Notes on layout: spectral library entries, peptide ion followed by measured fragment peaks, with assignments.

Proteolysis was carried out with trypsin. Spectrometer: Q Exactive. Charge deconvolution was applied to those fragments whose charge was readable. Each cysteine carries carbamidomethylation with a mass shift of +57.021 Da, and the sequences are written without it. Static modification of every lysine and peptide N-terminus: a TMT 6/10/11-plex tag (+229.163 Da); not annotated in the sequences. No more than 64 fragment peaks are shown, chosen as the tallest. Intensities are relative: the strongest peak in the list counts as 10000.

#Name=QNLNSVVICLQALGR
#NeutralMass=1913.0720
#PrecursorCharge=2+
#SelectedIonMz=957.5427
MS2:
mz:230.17 int:10000 "tag ion"
mz:1914.08 int:8911 "p"
mz:472.27 int:5767 "b2"
mz:358.23 int:5654 "b1"
mz:984.57 int:5571 "b7"
mz:885.50 int:4907 "b6"
mz:1758.96 int:4893
mz:786.43 int:3870 "b5"
mz:330.23 int:3723 "a1"
mz:1755.95 int:3503
mz:175.12 int:2908 "y1"
mz:1329.73 int:2905 "y12"
mz:699.40 int:2664 "b4"
mz:1897.05 int:2654
mz:1029.59 int:2527 "y9"
mz:1556.86 int:2363 "y14"
mz:557.36 int:2252 "a3"
mz:1104.50 int:2141
mz:1215.69 int:2114 "y11"
mz:585.36 int:2106 "b3"
mz:872.38 int:1957
mz:867.49 int:1941 "b6-H2O"
mz:1132.49 int:1910
mz:1097.65 int:1792 "b8"
mz:930.52 int:1787 "y8"
mz:376.28 int:1785
mz:768.42 int:1779 "b5-H2O"
mz:854.37 int:1770
mz:817.44 int:1759 "y7"
mz:444.28 int:1661 "a2"
mz:244.09 int:1523
mz:1442.81 int:1484 "y13"
mz:274.12 int:1434 "internal-IC"
mz:969.43 int:1366
mz:248.18 int:1317
mz:402.18 int:1184 "internal-CLQ"
mz:785.34 int:1180
mz:247.20 int:1175
mz:1128.66 int:1174 "y10"
mz:173.15 int:1156
mz:416.26 int:1104 "y4"
mz:857.50 int:1104 "a6"
mz:232.14 int:1059 "y2"
mz:1741.94 int:1050
mz:176.16 int:1027
mz:158.09 int:1026 "y1-NH3"
mz:631.40 int:1016
mz:688.42 int:988
mz:1738.93 int:920
mz:188.16 int:919
mz:357.14 int:891
mz:215.11 int:870 "y2-NH3"
mz:657.41 int:819 "y6"
mz:186.15 int:804
mz:758.44 int:798 "a5"
mz:848.45 int:795
mz:120.08 int:771
mz:229.08 int:762
mz:544.32 int:759 "y5"
mz:473.22 int:731 "internal-CLQA"
mz:952.42 int:724
mz:313.19 int:723 "internal-LQA"
mz:246.13 int:709 "internal-IC-CO"
mz:1684.92 int:699
$$$$
Probability correct: 99%